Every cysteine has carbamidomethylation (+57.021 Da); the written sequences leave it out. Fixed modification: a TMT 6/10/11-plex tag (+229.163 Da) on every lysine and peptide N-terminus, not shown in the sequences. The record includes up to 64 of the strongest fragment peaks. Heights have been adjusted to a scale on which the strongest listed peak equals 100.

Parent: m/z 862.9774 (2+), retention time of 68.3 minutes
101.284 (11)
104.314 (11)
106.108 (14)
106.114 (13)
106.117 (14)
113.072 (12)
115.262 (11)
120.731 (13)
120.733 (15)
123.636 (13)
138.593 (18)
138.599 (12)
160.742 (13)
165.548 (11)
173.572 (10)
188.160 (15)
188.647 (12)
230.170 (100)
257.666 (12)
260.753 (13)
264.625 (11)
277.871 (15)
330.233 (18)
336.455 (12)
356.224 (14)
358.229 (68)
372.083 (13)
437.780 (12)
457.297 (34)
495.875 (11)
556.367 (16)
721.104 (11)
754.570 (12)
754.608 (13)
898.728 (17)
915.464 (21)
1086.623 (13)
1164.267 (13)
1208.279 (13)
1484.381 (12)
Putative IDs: {"QVVEDDAIYSK": 0.90}
Modifications: only the fixed ones; Monoisotopic mass: 1723.9398 Da; Precursor error: +0.3 ppm; Matched intensity: 37%; Cleavages seen: 4 of 10; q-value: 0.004; Protein: Nuclear pore complex protein Nup50 (Nup50, Q7K0D8); Neutral mass: 1723.940 Da
Explained peaks:
101.284 (11) "none"
104.314 (11) "none"
106.108 (14) "none"
106.114 (13) "none"
106.117 (14) "none"
113.072 (12) "none"
115.262 (11) "none"
120.731 (13) "none"
120.733 (15) "none"
123.636 (13) "none"
138.593 (18) "none"
138.599 (12) "none"
160.742 (13) "none"
165.548 (11) "none"
173.572 (10) "none"
188.160 (15) "none"
188.647 (12) "none"
230.170 (100) "intact tag"
257.666 (12) "none"
260.753 (13) "none"
264.625 (11) "none"
277.871 (15) "none"
330.233 (18) "a1"
336.455 (12) "none"
356.224 (14) "none"
358.229 (68) "b1"
372.083 (13) "none"
437.780 (12) "none"
457.297 (34) "b2"
495.875 (11) "none"
556.367 (16) "b3"
721.104 (11) "none"
754.570 (12) "none"
754.608 (13) "none"
898.728 (17) "none"
915.464 (21) "b6"
1086.623 (13) "none"
1164.267 (13) "none"
1208.279 (13) "none"
1484.381 (12) "none"

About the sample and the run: The sample derives from Drosophila melanogaster. The sample: material: whole embryos; time: 3-5 h after egg laying (post-MZT); extract: iPOND streptavidin pull-down of EdU-labelled nascent chromatin; multiplexed conditions: EdU pulse and thymidine chase replicates. The proteins had been digested by trypsin. The experiment used HCD for fragmentation.